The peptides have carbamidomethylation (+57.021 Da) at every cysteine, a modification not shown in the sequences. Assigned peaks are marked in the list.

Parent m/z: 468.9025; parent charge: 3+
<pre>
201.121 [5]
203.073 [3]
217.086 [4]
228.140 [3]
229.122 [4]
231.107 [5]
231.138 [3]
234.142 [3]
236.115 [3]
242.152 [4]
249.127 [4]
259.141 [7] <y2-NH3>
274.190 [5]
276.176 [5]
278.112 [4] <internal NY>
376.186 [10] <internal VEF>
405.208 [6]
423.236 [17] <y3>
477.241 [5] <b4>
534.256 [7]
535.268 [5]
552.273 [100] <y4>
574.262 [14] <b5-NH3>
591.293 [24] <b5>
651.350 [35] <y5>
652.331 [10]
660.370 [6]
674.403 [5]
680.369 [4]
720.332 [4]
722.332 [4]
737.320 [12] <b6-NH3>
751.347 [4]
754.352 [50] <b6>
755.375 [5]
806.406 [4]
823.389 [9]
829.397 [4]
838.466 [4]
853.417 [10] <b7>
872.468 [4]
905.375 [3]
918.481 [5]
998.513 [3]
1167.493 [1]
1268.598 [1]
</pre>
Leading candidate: KSNFNYVEFTR
Probability correct: 99%
Alternative assignments: none found
Mods: none
Molecular formula: C64H93N17O19
Monoisotopic mass: 1403.6834 Da
Precursor mass error: +1.6 ppm
Matched intensity: 66%
Backbone bonds with an ion: 5 of 10
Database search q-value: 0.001
Precursor neutral mass: 1403.686 Da
Residues the ladder does not order: K1-F4, F9-R11

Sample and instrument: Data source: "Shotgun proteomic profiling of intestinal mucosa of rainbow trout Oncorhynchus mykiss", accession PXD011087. The sample was taken from Oncorhynchus mykiss. Sample details: material: posterior intestinal mucosa; treatment: Yersinia ruckeri biotype 2 (A7959-11) bath exposure; time: 3 days post exposure; extract: FASP tryptic digest. Digestion of the proteins employed trypsin. Spectra from TripleTOF 5600.